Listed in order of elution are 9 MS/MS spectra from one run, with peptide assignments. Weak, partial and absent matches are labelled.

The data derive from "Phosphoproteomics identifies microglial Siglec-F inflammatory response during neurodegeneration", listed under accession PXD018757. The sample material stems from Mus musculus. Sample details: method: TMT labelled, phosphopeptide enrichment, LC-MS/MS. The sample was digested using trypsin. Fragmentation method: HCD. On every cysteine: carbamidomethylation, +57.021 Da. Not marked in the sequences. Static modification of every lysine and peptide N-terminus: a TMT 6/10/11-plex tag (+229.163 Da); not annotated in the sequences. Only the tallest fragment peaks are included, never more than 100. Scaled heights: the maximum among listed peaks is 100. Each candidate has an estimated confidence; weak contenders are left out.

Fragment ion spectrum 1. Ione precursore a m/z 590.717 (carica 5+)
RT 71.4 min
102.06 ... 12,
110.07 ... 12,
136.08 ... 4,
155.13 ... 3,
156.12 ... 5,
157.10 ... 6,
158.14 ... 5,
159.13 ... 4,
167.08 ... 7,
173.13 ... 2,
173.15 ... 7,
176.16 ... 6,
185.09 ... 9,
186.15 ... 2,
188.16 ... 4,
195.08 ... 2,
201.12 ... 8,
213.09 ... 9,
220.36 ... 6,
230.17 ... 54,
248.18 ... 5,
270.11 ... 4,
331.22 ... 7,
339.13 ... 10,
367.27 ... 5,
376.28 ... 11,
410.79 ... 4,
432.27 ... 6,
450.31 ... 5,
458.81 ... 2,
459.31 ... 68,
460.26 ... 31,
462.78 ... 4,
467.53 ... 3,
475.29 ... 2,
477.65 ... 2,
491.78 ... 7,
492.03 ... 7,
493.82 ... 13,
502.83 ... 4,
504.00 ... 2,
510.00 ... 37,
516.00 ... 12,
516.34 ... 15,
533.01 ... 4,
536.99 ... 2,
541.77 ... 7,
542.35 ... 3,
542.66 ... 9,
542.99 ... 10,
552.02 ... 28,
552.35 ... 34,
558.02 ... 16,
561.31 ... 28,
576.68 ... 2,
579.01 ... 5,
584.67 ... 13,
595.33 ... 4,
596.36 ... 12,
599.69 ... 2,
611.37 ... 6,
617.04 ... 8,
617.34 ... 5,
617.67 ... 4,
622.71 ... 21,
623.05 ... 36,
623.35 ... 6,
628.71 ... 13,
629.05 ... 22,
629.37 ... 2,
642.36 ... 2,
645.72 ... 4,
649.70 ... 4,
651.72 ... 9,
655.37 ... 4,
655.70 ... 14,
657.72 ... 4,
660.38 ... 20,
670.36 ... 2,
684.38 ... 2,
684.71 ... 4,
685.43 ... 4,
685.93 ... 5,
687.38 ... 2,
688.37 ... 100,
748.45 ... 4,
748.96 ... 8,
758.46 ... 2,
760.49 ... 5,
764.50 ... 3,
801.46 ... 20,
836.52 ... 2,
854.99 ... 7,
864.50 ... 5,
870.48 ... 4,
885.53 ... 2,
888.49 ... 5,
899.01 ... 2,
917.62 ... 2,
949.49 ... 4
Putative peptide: TEEVLSPDGS(ph)PSKS(ph)PSKK
Certainty: low
Close rivals: TEEVLS(ph)PDGSPSKS(ph)PSKK (very low); TEEVLS(ph)PDGS(ph)PSKSPSKK (very low); TEEVLSPDGS(ph)PS(ph)KSPSKK (very low)
The peaks do not settle the modification site.
What each peak is for the first candidate:
mz,ion
102.06,E immonium
230.17,intact tag
270.11,PDG internal
331.22,b1
367.27,y2++
376.28,y1
410.79,y3++
432.27,a2
450.31,y4-H2O++
459.31,y4++
460.26,b2
493.82,y5-H3PO4++
542.66,y8+++
542.99,y8+++ isotope
561.31,a3
660.38,a4
670.36,b4-H2O
688.37,b4
764.50,y8-H3PO4++
801.46,b5
870.48,b6-H2O
888.49,b6
917.62,y4

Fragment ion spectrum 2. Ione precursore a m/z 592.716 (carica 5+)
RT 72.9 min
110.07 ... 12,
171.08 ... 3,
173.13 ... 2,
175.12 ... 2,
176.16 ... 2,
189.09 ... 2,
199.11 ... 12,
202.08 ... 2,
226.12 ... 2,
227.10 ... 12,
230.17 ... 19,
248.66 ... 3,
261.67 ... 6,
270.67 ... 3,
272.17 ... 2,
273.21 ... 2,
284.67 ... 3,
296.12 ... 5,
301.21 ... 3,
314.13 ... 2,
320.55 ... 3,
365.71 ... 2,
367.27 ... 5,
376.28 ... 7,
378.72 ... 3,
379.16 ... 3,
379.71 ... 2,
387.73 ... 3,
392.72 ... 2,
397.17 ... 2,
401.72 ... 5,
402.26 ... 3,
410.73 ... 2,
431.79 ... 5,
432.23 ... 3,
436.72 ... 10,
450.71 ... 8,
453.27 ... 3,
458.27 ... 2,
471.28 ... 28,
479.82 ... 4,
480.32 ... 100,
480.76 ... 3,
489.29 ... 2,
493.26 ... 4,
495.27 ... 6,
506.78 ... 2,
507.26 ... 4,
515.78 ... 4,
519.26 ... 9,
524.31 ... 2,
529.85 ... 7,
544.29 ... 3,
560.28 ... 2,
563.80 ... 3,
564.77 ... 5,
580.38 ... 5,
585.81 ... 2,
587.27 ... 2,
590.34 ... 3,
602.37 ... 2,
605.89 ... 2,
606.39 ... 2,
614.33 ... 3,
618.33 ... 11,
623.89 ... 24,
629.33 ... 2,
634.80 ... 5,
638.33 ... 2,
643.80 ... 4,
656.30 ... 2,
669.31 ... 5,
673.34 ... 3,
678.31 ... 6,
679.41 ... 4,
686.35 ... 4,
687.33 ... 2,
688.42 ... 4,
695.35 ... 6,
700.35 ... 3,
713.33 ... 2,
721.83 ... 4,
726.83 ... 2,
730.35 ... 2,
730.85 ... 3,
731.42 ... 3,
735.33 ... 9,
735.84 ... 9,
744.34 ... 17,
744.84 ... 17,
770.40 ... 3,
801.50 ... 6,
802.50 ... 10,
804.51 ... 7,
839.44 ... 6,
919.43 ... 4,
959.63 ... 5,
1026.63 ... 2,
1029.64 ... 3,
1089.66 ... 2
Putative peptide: ATS(ph)PPHLDGTSNPESTVPEKK
Certainty: very high
Formula: C117[13C]12H211N29[15N]3O44P
Explained intensity: 66%
What each peak is:
mz,ion
110.07,H immonium
171.08,TS-H2O internal
189.09,TS internal
199.11,PE-CO internal
202.08,SN internal
227.10,PE internal
230.17,intact tag
273.21,a1
296.12,PES-H2O internal
301.21,b1
314.13,PES internal
320.55,y4+++
367.27,y2++
376.28,y1
401.72,b6-H3PO4++
402.26,b2
431.79,y3++
450.71,b6++
458.27,b7-H3PO4++
471.28,b3-H3PO4
480.32,y4++
507.26,b7++
515.78,b8-H3PO4++
529.85,y5++
544.29,b9-H3PO4++
560.28,PPHLD internal
564.77,b8++
580.38,y6++
623.89,y7++
634.80,b10-H2O++
638.33,b11-H3PO4++
643.80,b10++
678.31,b11-H2O++
679.41,y8-H2O++
687.33,b11++
688.42,y8++
695.35,b12-H3PO4++
735.33,b12-H2O++
735.84,b12-H2O++ isotope
744.34,b12++
744.84,b12++ isotope
959.63,y4

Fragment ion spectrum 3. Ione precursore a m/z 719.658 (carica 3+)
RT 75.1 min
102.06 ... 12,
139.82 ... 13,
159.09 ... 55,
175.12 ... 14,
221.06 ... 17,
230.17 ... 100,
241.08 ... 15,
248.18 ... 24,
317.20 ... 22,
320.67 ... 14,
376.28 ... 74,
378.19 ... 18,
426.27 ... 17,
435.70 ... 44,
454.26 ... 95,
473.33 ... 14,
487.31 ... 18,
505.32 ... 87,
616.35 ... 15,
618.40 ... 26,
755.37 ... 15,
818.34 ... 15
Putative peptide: SHWDDGTNDS(ph)DLEK
Certainty: moderate
Close rivals: SHWDDGT(ph)NDSDLEK (very low)
The peaks do not settle the modification site.
What each peak is for the first candidate:
mz,ion
102.06,E immonium
159.09,W immonium
230.17,intact tag
317.20,b1
320.67,b3++
376.28,y1
378.19,b4++
426.27,a2
435.70,b5++
454.26,b2
487.31,y2-H2O
505.32,y2
618.40,y3
755.37,b4

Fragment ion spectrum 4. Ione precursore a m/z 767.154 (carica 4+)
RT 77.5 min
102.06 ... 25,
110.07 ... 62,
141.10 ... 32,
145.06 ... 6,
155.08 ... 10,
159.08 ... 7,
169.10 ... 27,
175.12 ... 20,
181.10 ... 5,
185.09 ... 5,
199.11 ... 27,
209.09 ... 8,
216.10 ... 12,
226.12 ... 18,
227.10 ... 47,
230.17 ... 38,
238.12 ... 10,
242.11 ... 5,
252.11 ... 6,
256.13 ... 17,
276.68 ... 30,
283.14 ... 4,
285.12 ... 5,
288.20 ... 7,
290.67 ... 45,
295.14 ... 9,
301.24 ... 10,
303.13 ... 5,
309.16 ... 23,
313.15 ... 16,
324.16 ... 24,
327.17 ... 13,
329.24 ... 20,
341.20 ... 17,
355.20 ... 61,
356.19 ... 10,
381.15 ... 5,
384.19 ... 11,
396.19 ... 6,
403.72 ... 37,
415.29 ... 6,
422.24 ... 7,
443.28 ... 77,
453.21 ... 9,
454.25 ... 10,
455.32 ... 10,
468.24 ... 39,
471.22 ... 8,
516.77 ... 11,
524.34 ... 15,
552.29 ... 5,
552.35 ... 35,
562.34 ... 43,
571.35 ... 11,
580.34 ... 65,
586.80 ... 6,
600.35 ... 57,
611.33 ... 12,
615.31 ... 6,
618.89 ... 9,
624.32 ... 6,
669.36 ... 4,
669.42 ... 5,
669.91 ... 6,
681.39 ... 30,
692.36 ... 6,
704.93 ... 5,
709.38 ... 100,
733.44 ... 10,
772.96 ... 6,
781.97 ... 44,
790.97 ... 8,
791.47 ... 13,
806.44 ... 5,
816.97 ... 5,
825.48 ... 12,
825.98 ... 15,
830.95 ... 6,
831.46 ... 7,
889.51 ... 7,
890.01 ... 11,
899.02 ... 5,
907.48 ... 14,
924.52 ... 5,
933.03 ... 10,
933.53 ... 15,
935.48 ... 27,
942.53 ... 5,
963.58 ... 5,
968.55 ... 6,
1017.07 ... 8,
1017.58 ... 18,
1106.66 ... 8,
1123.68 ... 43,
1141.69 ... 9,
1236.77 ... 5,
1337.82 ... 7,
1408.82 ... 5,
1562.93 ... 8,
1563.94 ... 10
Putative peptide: VNHEPEPASGASPGATIPKS(ph)PSQLR
Certainty: very high
Formula: C124[13C]8H216N35[15N]2O44P
Explained intensity: 86%
What each peak is:
mz,ion
102.06,E immonium
110.07,H immonium
141.10,PA-CO internal
145.06,SG internal
155.08,PG internal
159.08,AS internal
169.10,PA internal
175.12,y1
185.09,SP internal
199.11,EP-CO internal
209.09,EP-H2O internal
216.10,SQ internal
226.12,PGA internal
227.10,EP internal
230.17,intact tag
238.12,PAS-H2O internal
242.11,SPG internal
252.11,NH internal
256.13,PAS internal
288.20,y2
290.67,b3++
295.14,PSQ-H2O internal
301.24,a1
303.13,SGAS internal
313.15,PSQ internal
324.16,PEP internal
327.17,PGAT internal
329.24,b1
355.20,b4++
381.15,NHE internal
384.19,PASGA internal
403.72,b5++
415.29,a2
443.28,b2
455.32,PK internal
468.24,b6++
471.22,PASGAS internal
516.77,b7++
552.29,b8++
552.35,a3
562.34,y8-H3PO4++
580.34,b3
586.80,b9-H2O++
600.35,y5
611.33,y8++
615.31,b10-H2O++
618.89,y9-H3PO4++
624.32,b10++
681.39,a4
692.36,b4-NH3
704.93,y11-H3PO4++
709.38,b4
733.44,y12-H3PO4++
781.97,y13-H3PO4++
806.44,b5
825.48,y14-H3PO4++
825.98,y14-H3PO4++ isotope
830.95,y13++
831.46,y13++ isotope
889.51,y16-H3PO4++
890.01,y16-H3PO4++ isotope
907.48,a6
933.03,y17-H3PO4++
933.53,y17-H3PO4++ isotope
935.48,b6
968.55,y18-H3PO4++
1017.07,y19-H3PO4++
1017.58,y19-H3PO4++ isotope
1123.68,y8-H3PO4
1236.77,y9-H3PO4
1337.82,y10-H3PO4
1562.93,y13-H3PO4
1563.94,y13-H3PO4 isotope

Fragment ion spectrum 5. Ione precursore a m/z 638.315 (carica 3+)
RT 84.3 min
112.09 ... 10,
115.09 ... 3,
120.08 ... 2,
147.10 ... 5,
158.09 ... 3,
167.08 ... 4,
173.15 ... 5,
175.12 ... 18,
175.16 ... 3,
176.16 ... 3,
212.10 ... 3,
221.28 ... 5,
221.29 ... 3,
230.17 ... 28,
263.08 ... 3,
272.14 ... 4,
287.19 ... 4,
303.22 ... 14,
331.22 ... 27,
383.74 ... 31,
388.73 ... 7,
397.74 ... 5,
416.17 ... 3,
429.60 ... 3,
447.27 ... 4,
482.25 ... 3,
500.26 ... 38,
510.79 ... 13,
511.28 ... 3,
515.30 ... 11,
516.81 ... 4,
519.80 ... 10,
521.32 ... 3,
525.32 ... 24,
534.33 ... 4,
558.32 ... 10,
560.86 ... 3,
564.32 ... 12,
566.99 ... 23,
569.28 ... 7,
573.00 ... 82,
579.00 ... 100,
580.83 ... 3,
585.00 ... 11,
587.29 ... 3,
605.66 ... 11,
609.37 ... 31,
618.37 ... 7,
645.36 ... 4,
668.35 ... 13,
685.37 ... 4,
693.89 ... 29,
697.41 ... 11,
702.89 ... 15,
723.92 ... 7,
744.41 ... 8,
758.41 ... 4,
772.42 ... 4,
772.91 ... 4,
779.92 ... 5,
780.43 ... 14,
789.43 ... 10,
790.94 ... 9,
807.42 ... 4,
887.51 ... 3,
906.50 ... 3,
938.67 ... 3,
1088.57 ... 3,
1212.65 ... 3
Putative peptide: TPSIS(ph)PVRVS(ph)PNNR
Certainty: very high
Formula: C72[13C]4H132N23[15N]O29P2
Explained intensity: 30%
What each peak is:
mz,ion
112.09,R-NH3 immonium
158.09,y1-NH3
175.12,y1
230.17,intact tag
272.14,y2-NH3
303.22,a1
331.22,b1
482.25,y4-H2O
500.26,y4
510.79,y9-H3PO4++
515.30,b3
525.32,b8-H3PO4++
569.28,y5-H3PO4
605.66,precursor-H3PO4+++
668.35,y6-H3PO4
697.41,b5-H3PO4

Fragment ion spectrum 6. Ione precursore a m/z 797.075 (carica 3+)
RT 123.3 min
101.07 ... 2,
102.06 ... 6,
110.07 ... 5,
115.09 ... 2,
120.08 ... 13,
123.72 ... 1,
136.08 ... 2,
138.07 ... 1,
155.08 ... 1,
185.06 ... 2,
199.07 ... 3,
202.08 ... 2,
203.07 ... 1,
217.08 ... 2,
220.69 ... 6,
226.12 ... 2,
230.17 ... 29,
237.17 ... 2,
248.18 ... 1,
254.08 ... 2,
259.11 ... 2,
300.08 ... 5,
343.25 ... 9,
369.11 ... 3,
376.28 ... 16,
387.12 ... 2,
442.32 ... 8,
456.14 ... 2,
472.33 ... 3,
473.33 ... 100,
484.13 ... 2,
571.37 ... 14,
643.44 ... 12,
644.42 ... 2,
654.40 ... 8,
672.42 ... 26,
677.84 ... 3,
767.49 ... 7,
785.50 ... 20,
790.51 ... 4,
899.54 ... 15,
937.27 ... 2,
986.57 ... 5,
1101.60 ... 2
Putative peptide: IVETINSDS(ph)DSEFGIPK
Certainty: low
Close rivals: IVETINSDSDS(ph)EFGIPK (low)
The peaks do not settle the modification site.
What each peak is for the first candidate:
mz,ion
102.06,E immonium
120.08,F immonium
185.06,SD-H2O internal
199.07,SE-H2O internal
202.08,NS internal
203.07,SD internal
217.08,SE internal
230.17,intact tag
237.17,y2++
343.25,b1
376.28,y1
442.32,b2
473.33,y2
571.37,b3
643.44,y4
644.42,a4
654.40,b4-H2O
672.42,b4
767.49,b5-H2O
785.50,b5
790.51,y5
899.54,b6
986.57,b7
1101.60,b8

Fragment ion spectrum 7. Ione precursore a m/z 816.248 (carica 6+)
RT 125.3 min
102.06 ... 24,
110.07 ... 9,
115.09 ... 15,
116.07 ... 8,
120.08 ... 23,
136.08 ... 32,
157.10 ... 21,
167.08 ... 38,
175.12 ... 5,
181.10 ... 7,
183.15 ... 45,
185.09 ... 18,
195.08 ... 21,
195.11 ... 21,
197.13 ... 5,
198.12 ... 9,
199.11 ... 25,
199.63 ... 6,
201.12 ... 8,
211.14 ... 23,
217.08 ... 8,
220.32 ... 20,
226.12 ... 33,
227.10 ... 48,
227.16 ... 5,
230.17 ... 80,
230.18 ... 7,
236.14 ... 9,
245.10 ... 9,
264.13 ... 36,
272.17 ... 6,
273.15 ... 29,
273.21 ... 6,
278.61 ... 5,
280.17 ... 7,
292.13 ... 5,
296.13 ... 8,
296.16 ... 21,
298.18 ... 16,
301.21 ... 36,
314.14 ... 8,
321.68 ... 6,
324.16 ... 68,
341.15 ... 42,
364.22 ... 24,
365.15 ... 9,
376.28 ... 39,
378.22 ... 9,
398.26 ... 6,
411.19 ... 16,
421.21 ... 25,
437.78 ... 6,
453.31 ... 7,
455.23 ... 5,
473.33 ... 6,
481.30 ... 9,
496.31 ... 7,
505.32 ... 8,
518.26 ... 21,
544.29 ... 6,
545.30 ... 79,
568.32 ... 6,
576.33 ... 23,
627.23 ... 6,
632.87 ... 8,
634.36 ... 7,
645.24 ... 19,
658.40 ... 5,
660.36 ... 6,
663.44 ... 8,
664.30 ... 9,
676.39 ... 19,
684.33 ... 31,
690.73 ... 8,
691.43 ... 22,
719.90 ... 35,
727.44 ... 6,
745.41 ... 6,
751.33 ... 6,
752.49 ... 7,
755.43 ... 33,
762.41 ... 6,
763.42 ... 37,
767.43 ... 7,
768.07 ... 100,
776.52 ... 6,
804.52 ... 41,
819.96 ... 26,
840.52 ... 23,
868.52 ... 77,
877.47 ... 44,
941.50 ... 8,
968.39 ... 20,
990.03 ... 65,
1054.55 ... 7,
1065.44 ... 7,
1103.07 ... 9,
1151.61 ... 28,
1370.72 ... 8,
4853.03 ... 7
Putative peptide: APM(ox)PLLPS(ph)PPPPEPESSEDPISPPEPQDLSSSICKEEK
Certainty: moderate
Close rivals: APM(ox)PLLPSPPPPEPESSEDPIS(ph)PPEPQDLSSSICKEEK (very low)
The peaks do not settle the modification site.
What each peak is for the first candidate:
mz,ion
102.06,E immonium
230.17,intact tag
273.21,a1
280.17,PIS-H2O internal
296.13,PES-H2O internal
298.18,PIS internal
301.21,b1
314.14,PES internal
324.16,PPE internal
341.15,PQD internal
376.28,y1
398.26,b2
411.19,SPPE internal
421.21,PPPE internal
455.23,PM(ox)PL internal
481.30,b3-CH4SO
496.31,y4++
505.32,y2
518.26,PPPPE internal
545.30,b3
568.32,PM(ox)PLL internal
576.33,y5++
632.87,y6++
634.36,y3
645.24,PESSED internal
660.36,y13+++
664.30,PPEPQD internal
676.39,y7++
691.43,b5-CH4SO
719.90,y8++
727.44,a5
755.43,b5
763.42,y9++
768.07,y16+++
804.52,b6-CH4SO
819.96,y10++
840.52,a6
868.52,b6
877.47,y11++
941.50,y12++
990.03,y13++
1054.55,y14++
1103.07,y15++
1151.61,y16++

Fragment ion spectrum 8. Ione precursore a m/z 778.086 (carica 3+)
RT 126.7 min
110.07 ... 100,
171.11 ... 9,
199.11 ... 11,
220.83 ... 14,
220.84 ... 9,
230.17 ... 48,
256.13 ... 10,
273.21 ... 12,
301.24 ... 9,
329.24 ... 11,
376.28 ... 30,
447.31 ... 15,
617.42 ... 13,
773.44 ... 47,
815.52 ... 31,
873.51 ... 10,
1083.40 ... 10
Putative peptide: VFS(ph)LDVPDHPTPTGLAK
Certainty: high
Formula: C98[13C]8H169N22[15N]2O32P
Explained intensity: 86%
What each peak is:
mz,ion
110.07,H immonium
171.11,GL internal
199.11,PT internal
230.17,intact tag
256.13,PTG internal
301.24,a1
329.24,b1
376.28,y1
447.31,y2
617.42,y4
773.44,b5-H3PO4
815.52,y6

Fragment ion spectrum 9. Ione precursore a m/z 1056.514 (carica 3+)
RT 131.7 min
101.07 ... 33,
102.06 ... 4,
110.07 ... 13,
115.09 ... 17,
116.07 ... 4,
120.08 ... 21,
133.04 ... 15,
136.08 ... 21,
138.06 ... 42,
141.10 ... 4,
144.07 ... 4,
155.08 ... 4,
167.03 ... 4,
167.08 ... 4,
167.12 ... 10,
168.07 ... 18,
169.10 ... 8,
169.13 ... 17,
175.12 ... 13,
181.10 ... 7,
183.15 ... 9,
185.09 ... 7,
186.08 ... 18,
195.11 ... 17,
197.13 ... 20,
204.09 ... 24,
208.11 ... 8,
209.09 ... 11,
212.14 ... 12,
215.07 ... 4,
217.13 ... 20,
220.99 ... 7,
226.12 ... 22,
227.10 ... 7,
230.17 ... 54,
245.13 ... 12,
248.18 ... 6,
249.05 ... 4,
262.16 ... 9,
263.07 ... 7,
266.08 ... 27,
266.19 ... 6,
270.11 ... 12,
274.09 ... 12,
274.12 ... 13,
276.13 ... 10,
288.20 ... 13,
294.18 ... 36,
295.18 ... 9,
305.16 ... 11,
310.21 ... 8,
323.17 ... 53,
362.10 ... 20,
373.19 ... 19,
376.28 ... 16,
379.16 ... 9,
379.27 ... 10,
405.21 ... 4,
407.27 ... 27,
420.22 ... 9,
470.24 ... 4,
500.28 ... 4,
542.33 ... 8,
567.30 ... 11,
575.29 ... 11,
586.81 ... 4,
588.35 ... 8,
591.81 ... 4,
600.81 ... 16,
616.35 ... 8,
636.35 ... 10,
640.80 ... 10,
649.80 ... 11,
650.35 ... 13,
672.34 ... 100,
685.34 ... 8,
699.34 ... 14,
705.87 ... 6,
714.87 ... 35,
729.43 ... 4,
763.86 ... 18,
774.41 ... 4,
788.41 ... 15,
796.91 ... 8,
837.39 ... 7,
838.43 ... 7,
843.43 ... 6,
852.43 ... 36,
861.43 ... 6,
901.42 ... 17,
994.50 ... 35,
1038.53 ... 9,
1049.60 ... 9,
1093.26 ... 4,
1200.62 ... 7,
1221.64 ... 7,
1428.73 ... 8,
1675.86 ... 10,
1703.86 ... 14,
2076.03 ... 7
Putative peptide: RSSAGS(ph)LESNVEFQPFQPPQPPVLCS
Certainty: moderate
Close rivals: RSSAGSLES(ph)NVEFQPFQPPQPPVLCS (very low)
The peaks do not settle the modification site.
What each peak is for the first candidate:
mz,ion
101.07,Q immonium
102.06,E immonium
120.08,F immonium
133.04,C(cam) immonium
230.17,intact tag
266.08,y2
294.18,PPV internal
310.21,PVL internal
323.17,QPP internal
373.19,FQP internal
379.16,y3
407.27,PPVL internal
420.22,PPQP internal
470.24,PFQP internal
500.28,b8-H3PO4++
542.33,b3-H2O
567.30,PFQPP internal
575.29,y5
600.81,b10-H3PO4++
616.35,PPQPPV internal
640.80,b10-H2O++
649.80,b10++
650.35,b11-H3PO4++
672.34,y6
699.34,b11++
714.87,b12-H3PO4++
763.86,b12++
788.41,b13-H3PO4++
837.39,b13++
852.43,b14-H3PO4++
901.42,b14++
994.50,y9
1038.53,b17-H3PO4++
1200.62,b10-H3PO4
1428.73,b12-H3PO4
1703.86,b14-H3PO4
2076.03,b17-H3PO4